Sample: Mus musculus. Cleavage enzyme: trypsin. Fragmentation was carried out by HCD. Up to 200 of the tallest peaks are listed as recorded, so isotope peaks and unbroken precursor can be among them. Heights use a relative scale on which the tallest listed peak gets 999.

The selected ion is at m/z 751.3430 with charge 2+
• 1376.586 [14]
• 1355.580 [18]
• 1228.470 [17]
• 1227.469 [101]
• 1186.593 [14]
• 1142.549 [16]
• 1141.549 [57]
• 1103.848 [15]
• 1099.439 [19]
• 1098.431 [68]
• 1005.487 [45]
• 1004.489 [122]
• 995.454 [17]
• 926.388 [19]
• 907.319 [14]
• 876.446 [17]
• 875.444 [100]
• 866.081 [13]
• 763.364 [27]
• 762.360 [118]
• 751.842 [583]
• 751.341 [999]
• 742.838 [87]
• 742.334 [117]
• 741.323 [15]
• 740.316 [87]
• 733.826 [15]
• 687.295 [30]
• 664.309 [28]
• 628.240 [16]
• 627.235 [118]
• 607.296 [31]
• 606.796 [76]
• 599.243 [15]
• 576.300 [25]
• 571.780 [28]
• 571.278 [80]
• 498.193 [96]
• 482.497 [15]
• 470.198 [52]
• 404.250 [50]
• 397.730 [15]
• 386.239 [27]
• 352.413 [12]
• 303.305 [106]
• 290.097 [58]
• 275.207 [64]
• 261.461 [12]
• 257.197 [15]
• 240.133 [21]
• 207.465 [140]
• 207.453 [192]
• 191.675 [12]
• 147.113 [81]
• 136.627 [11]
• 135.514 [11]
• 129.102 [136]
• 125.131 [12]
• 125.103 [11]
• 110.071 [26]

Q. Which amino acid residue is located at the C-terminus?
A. Lysine (K).

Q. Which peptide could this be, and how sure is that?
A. {"SSDAHELGEGDEKK": 0.99}

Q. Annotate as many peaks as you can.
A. 110.071 immonium H | 129.102 y1-H2O | 147.113 y1 | 257.197 y2-H2O | 275.207 y2 | 290.097 b3 | 386.239 y3-H2O | 404.250 y3 | 470.198 a5 | 498.193 b5 | 571.278 y10^2+ | 571.780 y10^2+ iso1 | 576.300 y5 | 599.243 a6 | 606.796 y11^2+ | 607.296 y11^2+ iso1 | 627.235 b6 | 628.240 b6 iso1 | 664.309 y12^2+ | 740.316 b7 | 741.323 b7 iso1 | 742.334 precursor-H2O^2+ | 742.838 precursor-H2O^2+ iso1 | 751.341 precursor^2+ | 751.842 precursor^2+ iso1 | 762.360 y7 | 763.364 y7 iso1 | 875.444 y8 | 876.446 y8 iso1 | 926.388 b9 | 1004.489 y9 | 1005.487 y9 iso1 | 1098.431 b11 | 1099.439 b11 iso1 | 1141.549 y10 | 1142.549 y10 iso1 | 1227.469 b12 | 1228.470 b12 iso1 | 1355.580 b13

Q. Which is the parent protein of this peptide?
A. F-actin-uncapping protein LRRC16A (Carmil1, Q6EDY6), residues 1050 to 1063.